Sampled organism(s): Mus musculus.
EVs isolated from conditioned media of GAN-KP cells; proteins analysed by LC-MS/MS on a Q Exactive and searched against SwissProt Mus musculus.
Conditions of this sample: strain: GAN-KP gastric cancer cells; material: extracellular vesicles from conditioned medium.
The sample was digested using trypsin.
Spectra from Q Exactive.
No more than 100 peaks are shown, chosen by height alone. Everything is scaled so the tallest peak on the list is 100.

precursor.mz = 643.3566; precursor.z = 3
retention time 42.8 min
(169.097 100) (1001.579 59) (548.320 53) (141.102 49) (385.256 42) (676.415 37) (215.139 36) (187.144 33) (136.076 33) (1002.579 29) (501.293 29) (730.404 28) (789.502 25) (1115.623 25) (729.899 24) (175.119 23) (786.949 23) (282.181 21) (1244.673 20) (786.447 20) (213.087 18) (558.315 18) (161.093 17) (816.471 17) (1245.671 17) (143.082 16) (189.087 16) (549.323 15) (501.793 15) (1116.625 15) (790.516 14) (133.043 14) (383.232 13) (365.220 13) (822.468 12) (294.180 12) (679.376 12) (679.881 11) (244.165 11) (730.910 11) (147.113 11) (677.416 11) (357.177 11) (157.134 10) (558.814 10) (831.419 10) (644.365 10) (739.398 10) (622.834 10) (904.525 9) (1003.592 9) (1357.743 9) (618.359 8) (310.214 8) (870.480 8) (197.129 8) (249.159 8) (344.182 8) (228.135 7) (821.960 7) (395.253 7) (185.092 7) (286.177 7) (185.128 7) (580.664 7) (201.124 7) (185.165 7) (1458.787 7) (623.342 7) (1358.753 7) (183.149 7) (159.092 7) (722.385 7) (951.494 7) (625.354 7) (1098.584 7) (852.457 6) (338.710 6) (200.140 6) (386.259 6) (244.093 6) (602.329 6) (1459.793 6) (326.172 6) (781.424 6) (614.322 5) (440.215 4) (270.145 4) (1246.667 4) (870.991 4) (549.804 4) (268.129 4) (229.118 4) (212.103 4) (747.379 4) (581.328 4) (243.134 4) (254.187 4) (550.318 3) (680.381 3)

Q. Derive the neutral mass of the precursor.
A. The calculation (m/z − 1.00728) × 3 returns 1927.048 Da.

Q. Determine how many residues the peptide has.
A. It has 17 residues.

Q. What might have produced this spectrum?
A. STPAITLENPDIKYPLR
Certainty: almost certain, 99%
Alternatives: none

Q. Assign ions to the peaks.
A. immonium Y 136.076, int(PA-28) 141.102, int(AI-28) 157.134, a2 161.093, int(PA) 169.097, y1 175.119, int(PD-28) 185.092, int(AI) 185.128, int(IT-28) 187.144, b2 189.087, int(IT-18) 197.129, int(DI-28) 201.124, int(NP) 212.103, int(PD) 213.087, int(IT) 215.139, int(DI) 229.118, int(LE) 243.134, int(EN) 244.093, b3-18 268.129, int(TPA) 270.145, int(PAI) 282.181, int(AIT) 286.177, int(PDI) 326.172, y5^2 338.710, int(TLE) 344.182, b4 357.177, int(TPAI) 383.232, y3 385.256, y3 13C 386.259, y6^2 395.253, int(NPDI) 440.215, y8^2 501.293, y8^2 13C 501.793, y4 548.320, y4 13C 549.323, y9-17^2 549.804, y9^2 558.315, y9^2 13C 558.814, y15^3 580.664, y10-17^2 614.322, y10^2 622.834, y10^2 13C 623.342, int(PAITLE) 625.354, y5 676.415, y5 13C 677.416, y11^2 679.376, y11^2 13C 679.881, y11^2 13C2 680.381, y12^2 729.899, y12^2 13C 730.404, y12^2 13C2 730.910, y13^2 786.447, y13^2 13C 786.949, y6 789.502, y14^2 821.960, y14^2 13C 822.468, y15^2 870.480, y7 904.525, y8 1001.579, y8 13C 1002.579, y9-17 1098.584, y9 1115.623, y9 13C 1116.625, y10 1244.673, y10 13C 1245.671, y10 13C2 1246.667, y11 1357.743, y11 13C 1358.753, y12 1458.787, y12 13C 1459.793